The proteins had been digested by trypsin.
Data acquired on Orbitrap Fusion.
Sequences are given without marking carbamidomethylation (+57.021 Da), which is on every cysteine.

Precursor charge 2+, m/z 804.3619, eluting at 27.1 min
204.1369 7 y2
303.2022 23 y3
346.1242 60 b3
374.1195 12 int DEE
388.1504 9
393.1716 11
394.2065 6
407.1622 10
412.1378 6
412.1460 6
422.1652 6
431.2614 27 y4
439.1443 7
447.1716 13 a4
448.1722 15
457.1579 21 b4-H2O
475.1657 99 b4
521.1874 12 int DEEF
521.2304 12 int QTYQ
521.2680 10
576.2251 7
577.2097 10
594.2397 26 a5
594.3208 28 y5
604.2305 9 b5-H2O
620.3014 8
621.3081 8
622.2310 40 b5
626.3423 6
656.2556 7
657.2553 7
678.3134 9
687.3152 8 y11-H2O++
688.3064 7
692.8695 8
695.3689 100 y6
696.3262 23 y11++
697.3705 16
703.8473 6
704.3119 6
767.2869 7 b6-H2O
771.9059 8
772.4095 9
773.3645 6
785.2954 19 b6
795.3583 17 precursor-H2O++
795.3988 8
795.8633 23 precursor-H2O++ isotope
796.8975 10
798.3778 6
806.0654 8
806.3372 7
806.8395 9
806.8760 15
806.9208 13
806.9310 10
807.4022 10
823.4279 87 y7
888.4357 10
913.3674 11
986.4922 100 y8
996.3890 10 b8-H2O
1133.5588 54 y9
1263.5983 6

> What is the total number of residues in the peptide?
The peptide is 13 residues long.

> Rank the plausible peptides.
TDEEFYQTYQVGK 99%

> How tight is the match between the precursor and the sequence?
Taking 804.3648 as the calculated m/z, the error equals -3.6 ppm.

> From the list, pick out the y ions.
y2, y3, y4, y5, y6, y7, y8, y9 and y11.

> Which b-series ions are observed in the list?
b3, b4, b5 and b6.

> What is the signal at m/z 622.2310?
Ion: b5. m/z: 622.2310. Corresponds to the first 5 residues (TDEEF), charge 1+.